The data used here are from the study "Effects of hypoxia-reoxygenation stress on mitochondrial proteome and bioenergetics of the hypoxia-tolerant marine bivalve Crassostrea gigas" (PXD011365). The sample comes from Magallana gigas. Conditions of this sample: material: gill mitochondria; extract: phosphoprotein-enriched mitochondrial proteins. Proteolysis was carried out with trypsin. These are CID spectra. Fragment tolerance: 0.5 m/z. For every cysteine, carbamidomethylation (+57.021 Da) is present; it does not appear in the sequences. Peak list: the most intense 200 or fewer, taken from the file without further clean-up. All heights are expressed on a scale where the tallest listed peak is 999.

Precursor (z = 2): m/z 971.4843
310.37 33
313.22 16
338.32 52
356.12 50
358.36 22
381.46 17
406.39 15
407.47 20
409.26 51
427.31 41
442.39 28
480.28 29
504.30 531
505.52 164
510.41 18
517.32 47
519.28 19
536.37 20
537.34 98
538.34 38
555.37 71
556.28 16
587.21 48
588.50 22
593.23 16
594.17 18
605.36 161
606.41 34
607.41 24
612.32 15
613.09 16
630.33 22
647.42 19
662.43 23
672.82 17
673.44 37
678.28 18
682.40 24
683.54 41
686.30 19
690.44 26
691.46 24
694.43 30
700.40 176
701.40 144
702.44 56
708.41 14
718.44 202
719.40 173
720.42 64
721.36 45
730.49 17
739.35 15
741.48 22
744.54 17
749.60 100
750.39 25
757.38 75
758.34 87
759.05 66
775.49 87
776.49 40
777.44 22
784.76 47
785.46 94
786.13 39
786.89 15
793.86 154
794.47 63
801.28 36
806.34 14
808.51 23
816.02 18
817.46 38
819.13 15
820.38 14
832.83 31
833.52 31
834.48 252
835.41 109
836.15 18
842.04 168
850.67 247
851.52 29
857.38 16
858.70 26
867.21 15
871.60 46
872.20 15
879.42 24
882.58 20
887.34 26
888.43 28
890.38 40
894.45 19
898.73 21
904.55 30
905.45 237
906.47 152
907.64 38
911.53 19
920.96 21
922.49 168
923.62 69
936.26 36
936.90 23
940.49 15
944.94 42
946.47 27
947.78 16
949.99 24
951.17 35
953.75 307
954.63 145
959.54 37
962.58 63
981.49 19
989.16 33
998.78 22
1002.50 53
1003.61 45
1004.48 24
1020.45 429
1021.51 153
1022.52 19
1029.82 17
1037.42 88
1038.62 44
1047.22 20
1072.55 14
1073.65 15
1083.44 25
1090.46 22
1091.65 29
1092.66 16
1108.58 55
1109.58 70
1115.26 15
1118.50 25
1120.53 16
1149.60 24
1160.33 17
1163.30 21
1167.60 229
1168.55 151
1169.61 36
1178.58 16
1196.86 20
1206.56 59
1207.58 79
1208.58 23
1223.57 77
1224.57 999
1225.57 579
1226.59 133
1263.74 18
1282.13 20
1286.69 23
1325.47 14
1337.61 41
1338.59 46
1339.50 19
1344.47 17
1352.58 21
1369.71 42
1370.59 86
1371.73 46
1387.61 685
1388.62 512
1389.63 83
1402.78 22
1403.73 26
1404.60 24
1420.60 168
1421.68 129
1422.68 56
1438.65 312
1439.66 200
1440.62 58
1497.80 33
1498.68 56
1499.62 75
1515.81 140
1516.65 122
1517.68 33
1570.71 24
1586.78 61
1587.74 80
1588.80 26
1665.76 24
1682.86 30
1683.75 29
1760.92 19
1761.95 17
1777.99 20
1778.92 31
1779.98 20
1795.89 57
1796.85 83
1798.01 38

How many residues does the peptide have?
The peptide has 17 residues.

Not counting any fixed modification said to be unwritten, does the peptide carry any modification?
No, there is none to report.

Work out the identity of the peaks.
b3: 356.12
b4-H2O: 409.26
b4: 427.31
y4: 504.30
b5-H2O: 537.34
b5: 555.37
b5 isotope: 556.28
y5: 605.36
y5 isotope: 606.41
a6: 690.44
b6-H2O: 700.40
b6: 718.44
y6: 719.40
y6 isotope: 720.42
y13-H2O^2+: 749.60
b7-H2O: 757.38
b7-NH3: 758.34
b7: 775.49
b7 isotope: 776.49
y14^2+: 793.86
y7: 834.48
y7 isotope: 835.41
y15^2+: 850.67
y8-NH3: 888.43
y8: 905.45
y8 isotope: 906.47
b8: 922.49
b8 isotope: 923.62
y9-H2O: 1002.50
y9: 1020.45
y9 isotope: 1021.51
b9: 1037.42
b10-H2O: 1090.46
b10: 1108.58
y10-H2O: 1149.60
y10: 1167.60
y10 isotope: 1168.55
y11-NH3: 1207.58
y11-NH3 isotope: 1208.58
b11: 1223.57
y11: 1224.57
y11 isotope: 1225.57
b12: 1337.61
y12-H2O: 1369.71
y12-NH3: 1370.59
y12-NH3 isotope: 1371.73
y12: 1387.61
y12 isotope: 1388.62
b13-H2O: 1420.60
b13-H2O isotope: 1421.68
b13: 1438.65
b13 isotope: 1439.66
y13-NH3: 1498.68
y13: 1515.81
y13 isotope: 1516.65
y14: 1586.78
b15-NH3: 1665.76
b16-NH3: 1778.92
b16-NH3 isotope: 1779.98

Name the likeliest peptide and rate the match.
ELLAQYGFDADNTPFIK
ID confidence: almost certain
Other candidates: -

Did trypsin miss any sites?
No.

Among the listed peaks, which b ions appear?
b3, b4, b5, b6, b7, b8, b9, b10, b11, b12 and b13.